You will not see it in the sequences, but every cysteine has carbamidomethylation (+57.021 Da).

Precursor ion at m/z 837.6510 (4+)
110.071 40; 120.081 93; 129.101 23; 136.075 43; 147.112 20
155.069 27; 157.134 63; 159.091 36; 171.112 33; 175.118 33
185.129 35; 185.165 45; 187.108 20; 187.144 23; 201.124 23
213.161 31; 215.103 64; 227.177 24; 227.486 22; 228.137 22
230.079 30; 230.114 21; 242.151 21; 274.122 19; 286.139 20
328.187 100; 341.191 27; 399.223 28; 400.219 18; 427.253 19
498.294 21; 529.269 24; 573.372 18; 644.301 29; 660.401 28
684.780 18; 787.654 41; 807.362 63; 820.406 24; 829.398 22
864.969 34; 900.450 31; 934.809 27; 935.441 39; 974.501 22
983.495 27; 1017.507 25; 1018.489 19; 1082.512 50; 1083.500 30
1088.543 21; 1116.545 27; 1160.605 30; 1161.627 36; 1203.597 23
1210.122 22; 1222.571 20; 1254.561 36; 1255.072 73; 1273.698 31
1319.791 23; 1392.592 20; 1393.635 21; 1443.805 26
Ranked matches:
* VDIVAINDPFIDLHYMVYM[Oxidation]FQYDSTHGK | 85%
* VDIVAINDPFIDLHYM[Oxidation]VYMFQYDSTHGK | 5%
Localization is not certain.
PTMs: oxidation on M19 | Monoisotopic mass: 3346.5679 Da | Precursor mass error: +2.1 ppm | Neutral mass: 3346.575 Da | Order taken from the database: I6-D8, P9-V17, Y18-Q21, S24-T25, H26-G27
Peak annotations under the best match:
immonium H	110.071
immonium F	120.081
y1-18	129.101
immonium Y	136.075
y1	147.112
a2	187.108
b2	215.103
b3	328.187
y3	341.191
internal-DIVA	399.223
b4	427.253
b5	498.294
y5	529.269
y6	644.301
y7	807.362
y27^3	1083.500
y20-64^2	1222.571
y20^2	1254.561
y20^2+i	1255.072
y11	1392.592

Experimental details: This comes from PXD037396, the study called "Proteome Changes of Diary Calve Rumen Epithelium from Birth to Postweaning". The sample comes from Bos taurus. Experimental condition: strain: Holstein; material: rumen epithelium. Enzymatic digestion was performed using trypsin. Acquisition details: instrument Q Exactive HF, fragmentation HCD.